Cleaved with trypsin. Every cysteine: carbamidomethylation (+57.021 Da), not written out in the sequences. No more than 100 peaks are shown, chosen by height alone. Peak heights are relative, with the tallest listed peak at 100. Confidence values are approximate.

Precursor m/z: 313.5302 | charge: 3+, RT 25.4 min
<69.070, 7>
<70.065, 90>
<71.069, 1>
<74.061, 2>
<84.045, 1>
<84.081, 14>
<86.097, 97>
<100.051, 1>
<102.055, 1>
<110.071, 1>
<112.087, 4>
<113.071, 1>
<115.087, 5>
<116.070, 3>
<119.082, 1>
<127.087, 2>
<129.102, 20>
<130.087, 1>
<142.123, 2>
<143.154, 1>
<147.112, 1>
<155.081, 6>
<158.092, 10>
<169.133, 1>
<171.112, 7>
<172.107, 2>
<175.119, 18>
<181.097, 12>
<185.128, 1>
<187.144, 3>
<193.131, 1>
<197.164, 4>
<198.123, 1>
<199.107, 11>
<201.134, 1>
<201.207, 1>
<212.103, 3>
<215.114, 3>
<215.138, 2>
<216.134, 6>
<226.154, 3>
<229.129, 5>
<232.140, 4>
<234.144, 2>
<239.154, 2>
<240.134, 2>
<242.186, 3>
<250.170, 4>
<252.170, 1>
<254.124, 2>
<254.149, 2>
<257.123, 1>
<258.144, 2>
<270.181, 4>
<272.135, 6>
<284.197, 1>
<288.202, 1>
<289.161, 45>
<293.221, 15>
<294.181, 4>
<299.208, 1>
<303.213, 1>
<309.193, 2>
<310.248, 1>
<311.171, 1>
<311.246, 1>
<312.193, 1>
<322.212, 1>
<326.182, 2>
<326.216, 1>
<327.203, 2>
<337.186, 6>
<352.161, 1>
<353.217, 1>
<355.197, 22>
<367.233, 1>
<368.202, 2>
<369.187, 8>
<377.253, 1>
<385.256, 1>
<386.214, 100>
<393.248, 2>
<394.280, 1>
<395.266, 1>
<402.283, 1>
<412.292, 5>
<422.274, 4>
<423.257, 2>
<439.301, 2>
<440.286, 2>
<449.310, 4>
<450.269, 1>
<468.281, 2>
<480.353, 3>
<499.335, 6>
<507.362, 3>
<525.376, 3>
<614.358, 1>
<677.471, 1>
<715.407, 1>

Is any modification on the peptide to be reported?
No, none.

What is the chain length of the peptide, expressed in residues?
Length: 9 residues.

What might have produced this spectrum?
IKPTIPGGR
Estimated confidence: 98%
Not ruled out: none

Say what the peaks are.
175.119 [y1+], 232.140 [y2+], 289.161 [y3+], 386.214 [y4+], 242.186 [b2+], 440.286 [b4+], 158.092 [y1-NH3+], 215.114 [y2-NH3+], 272.135 [y3-NH3+], 368.202 [y4-H2O+], 369.187 [y4-NH3+], 322.212 [b3-NH3+], 422.274 [b4-H2O+], 423.257 [b4-NH3+], 311.246 [a3+], 412.292 [a4+], 127.087 [PG-CO internal], 155.081 [PG internal], 171.112 [PT-CO internal], 181.097 [PT-H2O internal], 187.144 [TI-CO internal], 199.107 [PT internal], 212.103 [PGG internal], 215.138 [TI internal], 226.154 [KP internal], 294.181 [PTI-H2O internal], 309.193 [KPT-H2O internal], 312.193 [PTI internal], 327.203 [KPT internal], 70.065 [Imm-P], 74.061 [Imm-T], 84.081 [Imm-K-NH3], 86.097 [Imm-L/I], 112.087 [Imm-R-NH3], 71.069 [Imm-P M+1]

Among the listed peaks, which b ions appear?
b2 and b4.

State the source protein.
Glutathione S-transferase class-mu 28 kDa isozyme (GST28, P09792), residues 44 to 52 (not unique: other genes encoding it, 2).